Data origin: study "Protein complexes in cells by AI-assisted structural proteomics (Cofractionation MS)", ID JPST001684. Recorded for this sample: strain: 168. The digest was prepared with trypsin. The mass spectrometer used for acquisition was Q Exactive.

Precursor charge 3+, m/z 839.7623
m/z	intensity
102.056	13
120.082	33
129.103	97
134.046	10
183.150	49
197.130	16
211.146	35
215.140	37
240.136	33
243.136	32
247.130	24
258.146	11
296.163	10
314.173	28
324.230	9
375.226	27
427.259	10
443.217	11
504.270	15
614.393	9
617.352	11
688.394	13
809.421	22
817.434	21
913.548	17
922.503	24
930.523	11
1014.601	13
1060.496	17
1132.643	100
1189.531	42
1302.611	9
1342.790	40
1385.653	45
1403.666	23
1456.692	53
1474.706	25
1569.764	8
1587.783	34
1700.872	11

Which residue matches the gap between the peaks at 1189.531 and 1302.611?
Taking the difference yields 113.080, in agreement with leucine or isoleucine (L/I), residue mass 113.084.

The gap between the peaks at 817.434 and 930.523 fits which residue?
The gap amounts to 113.089; the matching residue is leucine or isoleucine (L/I) at residue mass 113.084.

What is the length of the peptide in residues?
23 residues in total.

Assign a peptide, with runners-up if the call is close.
ELASGSKEEEEITALIEALEKLD - high

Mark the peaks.
a1+ (102.056); y1+ (134.046); a2+ (215.140); KE-H2O internal (240.136); b2+ (243.136); y2+ (247.130); KE internal (258.146); b3-H2O+ (296.163); b3+ (314.173); y3+ (375.226); ALIE internal (427.259); EALE internal (443.217); y4+ (504.270); y5+ (617.352); y6+ (688.394); y7+ (817.434); y8+ (930.523); b10+ (1060.496); b11+ (1189.531); b12+ (1302.611); b13-H2O+ (1385.653); b13+ (1403.666); b14-H2O+ (1456.692); b14+ (1474.706); b15-H2O+ (1569.764); b15+ (1587.783); b16+ (1700.872)

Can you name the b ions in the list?
b2, b3, b10, b11, b12, b13, b14, b15 and b16.

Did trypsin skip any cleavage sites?
Cleavage was missed after K7 and K21, for a total of 2.

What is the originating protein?
UPF0122 protein YlxM (ylxM, P37104), residues 88 to 110.